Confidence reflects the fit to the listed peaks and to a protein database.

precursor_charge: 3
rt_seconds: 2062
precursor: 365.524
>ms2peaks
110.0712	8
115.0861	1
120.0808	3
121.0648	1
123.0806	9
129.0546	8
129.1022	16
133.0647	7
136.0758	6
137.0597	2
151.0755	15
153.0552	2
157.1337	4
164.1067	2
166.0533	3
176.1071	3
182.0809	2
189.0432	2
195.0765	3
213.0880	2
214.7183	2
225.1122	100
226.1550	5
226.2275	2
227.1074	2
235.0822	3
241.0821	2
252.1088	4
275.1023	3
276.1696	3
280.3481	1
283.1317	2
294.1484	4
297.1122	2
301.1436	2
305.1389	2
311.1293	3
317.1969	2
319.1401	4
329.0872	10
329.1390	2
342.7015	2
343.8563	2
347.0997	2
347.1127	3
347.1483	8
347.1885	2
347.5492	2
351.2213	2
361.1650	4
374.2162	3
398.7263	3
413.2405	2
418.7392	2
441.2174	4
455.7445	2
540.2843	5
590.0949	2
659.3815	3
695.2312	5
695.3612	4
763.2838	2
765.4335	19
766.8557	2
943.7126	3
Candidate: EEAPKVFKM(ox)
P(correct): 0.90
Modified residues: oxidation on M9
Share of listed intensity explained: 12%
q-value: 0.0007
Protein's organism: Homo sapiens
Peaks accounted for:
m/z 765.4335: y6+
m/z 540.2843: y4+
m/z 294.1484: y2+
m/z 441.2174: y3+
m/z 166.0533: y1+
m/z 120.0808: imm(F)
m/z 241.0821: b2-H2O+
m/z 418.7392: y7++

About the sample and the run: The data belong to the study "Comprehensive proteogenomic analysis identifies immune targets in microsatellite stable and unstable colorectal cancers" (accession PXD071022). In terms of species, the sample is from Homo sapiens. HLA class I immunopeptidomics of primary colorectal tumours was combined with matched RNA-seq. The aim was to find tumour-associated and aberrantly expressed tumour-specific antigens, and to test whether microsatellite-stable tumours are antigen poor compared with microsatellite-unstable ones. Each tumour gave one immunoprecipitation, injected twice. Sample details: material: primary tumor tissue (sigmoid colon); clinical group: colon adenocarcinoma; extract: HLA class I peptides (W6/32 immunoprecipitation). No protease digestion was performed before the peptides were measured. Spectrometer: Orbitrap Ascend.